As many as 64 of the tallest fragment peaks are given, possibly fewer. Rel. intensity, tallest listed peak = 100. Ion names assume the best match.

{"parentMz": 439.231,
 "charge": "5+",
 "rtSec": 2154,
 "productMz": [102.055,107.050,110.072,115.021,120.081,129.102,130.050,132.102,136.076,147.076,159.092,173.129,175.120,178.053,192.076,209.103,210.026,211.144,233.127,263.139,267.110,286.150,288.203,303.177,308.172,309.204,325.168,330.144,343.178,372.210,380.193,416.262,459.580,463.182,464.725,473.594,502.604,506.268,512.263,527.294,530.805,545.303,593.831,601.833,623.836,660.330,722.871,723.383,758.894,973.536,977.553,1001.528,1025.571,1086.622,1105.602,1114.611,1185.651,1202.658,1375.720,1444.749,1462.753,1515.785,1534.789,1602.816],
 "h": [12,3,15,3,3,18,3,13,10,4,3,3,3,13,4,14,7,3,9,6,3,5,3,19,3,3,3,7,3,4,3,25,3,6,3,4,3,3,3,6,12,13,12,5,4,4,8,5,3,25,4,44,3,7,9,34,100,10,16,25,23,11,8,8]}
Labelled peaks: 147.076 -> y1; 303.177 -> y2; 416.262 -> y3; 545.303 -> y4; 660.330 -> y5; 209.103 -> b2; 308.172 -> b3; 1001.528 -> b9; 1114.611 -> b10; 372.210 -> b10+++; 1185.651 -> b11; 723.383 -> b13++; 130.050 -> y1-NH3; 286.150 -> y2-NH3; 527.294 -> y4-H2O; 973.536 -> a9; 1086.622 -> a10; 463.182 -> internal PYSD; 102.055 -> immonium E; 110.072 -> immonium H; 136.076 -> immonium Y
Suggested sequence: AHVDALRTHLAPYSDELRQ
Confidence in the match: very high, 99%
Alternatives: none found
Chemical formula: C95H150N30O30; Theoretical neutral mass: 2191.1134 Da; Bonds covered: 11 of 18; Precursor neutral mass: 2191.119 Da

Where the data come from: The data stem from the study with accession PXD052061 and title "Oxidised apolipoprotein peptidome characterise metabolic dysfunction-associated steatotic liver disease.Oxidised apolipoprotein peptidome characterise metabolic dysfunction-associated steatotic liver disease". The sample is from Homo sapiens. Conditions of this sample: material: serum. No protease was added before measurement. Measurements were performed with Q Exactive as the instrument.